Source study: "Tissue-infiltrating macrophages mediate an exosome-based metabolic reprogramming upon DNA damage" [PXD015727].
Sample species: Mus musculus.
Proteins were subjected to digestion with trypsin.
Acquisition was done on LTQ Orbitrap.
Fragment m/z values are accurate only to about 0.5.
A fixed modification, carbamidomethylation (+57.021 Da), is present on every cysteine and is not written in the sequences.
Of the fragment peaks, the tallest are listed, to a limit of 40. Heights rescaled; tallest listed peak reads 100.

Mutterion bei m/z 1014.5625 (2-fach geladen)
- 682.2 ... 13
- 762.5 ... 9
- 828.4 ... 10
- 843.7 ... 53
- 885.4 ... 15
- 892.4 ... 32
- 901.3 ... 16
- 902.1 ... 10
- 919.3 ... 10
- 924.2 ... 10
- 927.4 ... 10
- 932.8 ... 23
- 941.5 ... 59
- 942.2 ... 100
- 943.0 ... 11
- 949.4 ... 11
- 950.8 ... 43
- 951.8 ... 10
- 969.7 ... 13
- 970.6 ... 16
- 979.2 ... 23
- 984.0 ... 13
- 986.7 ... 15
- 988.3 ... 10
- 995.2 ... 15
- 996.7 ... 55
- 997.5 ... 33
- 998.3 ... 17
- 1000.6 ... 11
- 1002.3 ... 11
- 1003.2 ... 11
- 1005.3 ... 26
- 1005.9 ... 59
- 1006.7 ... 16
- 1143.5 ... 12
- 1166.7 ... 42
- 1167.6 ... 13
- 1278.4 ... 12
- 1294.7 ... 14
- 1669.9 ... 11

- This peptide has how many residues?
  It has 18 residues.

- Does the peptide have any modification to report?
  No modification to report.

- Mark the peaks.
  y7 at 828.4, y15²⁺ at 843.7, y8 at 885.4, b16²⁺ or y16-H2O²⁺ at 892.4, b8-H2O or y16²⁺ at 901.3, b8 at 919.3, b17²⁺ at 941.5, parent-H2O²⁺ at 1005.9, b10 at 1143.5, y11 at 1166.7, y11+i at 1167.6, y12 at 1294.7, b15 at 1669.9

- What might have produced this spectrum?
  1. INDYVEKGSHGKIVELVK - very high, 99%

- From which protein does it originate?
  Alpha-1-antiproteinase (SERPINA1, P34955, Bos taurus), residues 179 to 196.

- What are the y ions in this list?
  y7, y8, y11, y12 and y15.

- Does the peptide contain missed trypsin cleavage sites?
  2 in total, after K7 and K12.

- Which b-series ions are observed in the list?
  b8, b10, b15 and b17.